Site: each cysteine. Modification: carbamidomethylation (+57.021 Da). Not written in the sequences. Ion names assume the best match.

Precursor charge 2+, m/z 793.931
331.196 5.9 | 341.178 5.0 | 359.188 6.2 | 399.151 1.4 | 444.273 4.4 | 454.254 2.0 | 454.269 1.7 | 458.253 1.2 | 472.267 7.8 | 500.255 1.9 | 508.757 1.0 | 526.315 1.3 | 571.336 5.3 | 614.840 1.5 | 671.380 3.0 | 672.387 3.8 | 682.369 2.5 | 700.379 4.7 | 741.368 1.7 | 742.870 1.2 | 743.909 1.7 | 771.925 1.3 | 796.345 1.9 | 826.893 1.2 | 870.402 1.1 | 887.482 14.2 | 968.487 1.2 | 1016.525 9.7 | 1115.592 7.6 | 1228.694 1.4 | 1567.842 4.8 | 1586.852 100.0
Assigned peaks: 887.482 (y8) | 1016.525 (y9) | 508.757 (y9 2+) | 1115.592 (y10) | 1228.694 (y11) | 614.840 (y11 2+) | 671.380 (y12 2+) | 359.188 (b4) | 472.267 (b5) | 571.336 (b6) | 700.379 (b7) | 500.255 (y9-NH3 2+) | 341.178 (b4-H2O) | 454.269 (b5-H2O) | 682.369 (b7-H2O) | 331.196 (a4) | 672.387 (a7) | 1586.852 (prec) | 399.151 (internal-PDAD)
Candidate: TGSLIVEPDADTLKK [90%]
Mods: none
Monoisotopic mass: 1585.8563 Da
Bonds covered: 5 of 14
Precursor neutral mass: 1585.847 Da
Order not fixed by the main ion series: T1-S3, P8-K15

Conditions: Protein cleavage by trypsin.